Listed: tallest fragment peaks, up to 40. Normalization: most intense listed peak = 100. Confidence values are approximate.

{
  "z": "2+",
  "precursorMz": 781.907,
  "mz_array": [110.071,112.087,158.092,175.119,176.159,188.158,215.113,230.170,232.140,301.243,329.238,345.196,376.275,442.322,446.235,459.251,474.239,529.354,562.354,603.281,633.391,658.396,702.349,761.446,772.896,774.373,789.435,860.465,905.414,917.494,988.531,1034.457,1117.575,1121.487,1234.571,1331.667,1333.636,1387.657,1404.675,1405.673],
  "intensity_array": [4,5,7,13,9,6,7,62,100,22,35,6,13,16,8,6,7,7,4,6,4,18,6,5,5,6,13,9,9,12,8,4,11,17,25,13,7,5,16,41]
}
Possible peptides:
* [TMT6plex]-VLSEMAGAEVDGR: 0.99
Chemical formula: C62[13C]4H112N17[15N]O23S
Theoretical neutral mass: 1561.7973 Da
Share of listed intensity explained: 76%
Cleavages seen: 11 of 12
Source protein: Serine/arginine-rich splicing factor 2 (NEMVEDRAFT_v1g244349, A7SCR4)
Residues: 531-543
Stretches of unproven order: V10-D11
Peaks accounted for: 112.087 [R-NH3 immonium], 158.092 [y1-NH3], 175.119 [y1], 215.113 [y2-NH3], 230.170 [tag ion], 232.140 [y2], 301.243 [a1], 329.238 [b1], 442.322 [b2], 446.235 [y4], 529.354 [b3], 658.396 [b4], 761.446 [a5], 772.896 [prec-H2O++], 774.373 [y8], 789.435 [b5], 860.465 [b6], 905.414 [y9], 917.494 [b7], 988.531 [b8], 1034.457 [y10], 1117.575 [b9], 1121.487 [y11], 1234.571 [y12], 1331.667 [b11]

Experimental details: The sample originates from Nematostella vectensis. Sample details: material: decellularized mesoglea (extracellular matrix). Digestion: trypsin. Acquired on Q Exactive.